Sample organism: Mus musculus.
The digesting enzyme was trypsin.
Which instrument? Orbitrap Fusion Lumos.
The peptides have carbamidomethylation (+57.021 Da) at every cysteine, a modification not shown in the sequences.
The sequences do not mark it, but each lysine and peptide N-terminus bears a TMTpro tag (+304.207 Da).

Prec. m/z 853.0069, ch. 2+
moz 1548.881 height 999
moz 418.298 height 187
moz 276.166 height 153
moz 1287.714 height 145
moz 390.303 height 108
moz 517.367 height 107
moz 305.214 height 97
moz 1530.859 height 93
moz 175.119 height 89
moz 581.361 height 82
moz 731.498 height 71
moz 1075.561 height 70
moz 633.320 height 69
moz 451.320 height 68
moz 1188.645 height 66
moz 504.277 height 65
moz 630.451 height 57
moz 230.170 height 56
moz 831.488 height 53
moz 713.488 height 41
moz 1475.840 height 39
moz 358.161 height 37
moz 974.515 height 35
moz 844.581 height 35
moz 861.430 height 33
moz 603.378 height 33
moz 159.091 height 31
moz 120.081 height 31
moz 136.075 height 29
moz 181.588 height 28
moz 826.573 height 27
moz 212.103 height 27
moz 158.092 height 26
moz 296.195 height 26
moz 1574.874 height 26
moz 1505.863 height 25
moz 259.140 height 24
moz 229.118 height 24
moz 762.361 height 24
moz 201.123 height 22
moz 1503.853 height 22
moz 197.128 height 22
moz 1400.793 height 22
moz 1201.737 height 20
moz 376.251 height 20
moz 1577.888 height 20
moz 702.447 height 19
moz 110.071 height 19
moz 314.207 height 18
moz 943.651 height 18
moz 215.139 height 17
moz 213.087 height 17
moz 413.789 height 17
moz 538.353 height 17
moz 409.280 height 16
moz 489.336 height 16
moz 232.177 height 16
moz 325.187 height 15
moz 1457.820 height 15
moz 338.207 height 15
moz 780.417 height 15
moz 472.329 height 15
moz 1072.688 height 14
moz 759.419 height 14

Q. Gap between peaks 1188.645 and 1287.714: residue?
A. gap=99.069; residue=valine (V); residue mass=99.068

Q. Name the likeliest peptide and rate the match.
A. IVITIVEEVETR (confidence 0.99)

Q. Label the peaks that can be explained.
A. 158.092 is y1-NH3, 175.119 is y1, 197.128 is int IT-H2O, 201.123 is int VE-CO, 215.139 is int IT, 229.118 is int VE, 259.140 is y2-NH3, 276.166 is y2, 296.195 is int VIT-H2O, 305.214 is tag ion, 314.207 is int VIT, 358.161 is int VEE, 390.303 is a1, 418.298 is b1, 504.277 is y4, 517.367 is b2, 630.451 is b3, 633.320 is y5, 713.488 is b4-H2O, 731.498 is b4, 762.361 is y6, 826.573 is b5-H2O, 844.581 is b5, 861.430 is y7, 943.651 is b6, 974.515 is y8, 1072.688 is b7, 1075.561 is y9, 1188.645 is y10, 1201.737 is b8, 1287.714 is y11

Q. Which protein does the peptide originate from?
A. Plectin (Plec, Q9QXS1), residues 3431 to 3442.

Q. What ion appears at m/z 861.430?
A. The m/z 861.430 peak is y7, meaning the last 7 residues (VEEVETR), charge 1+.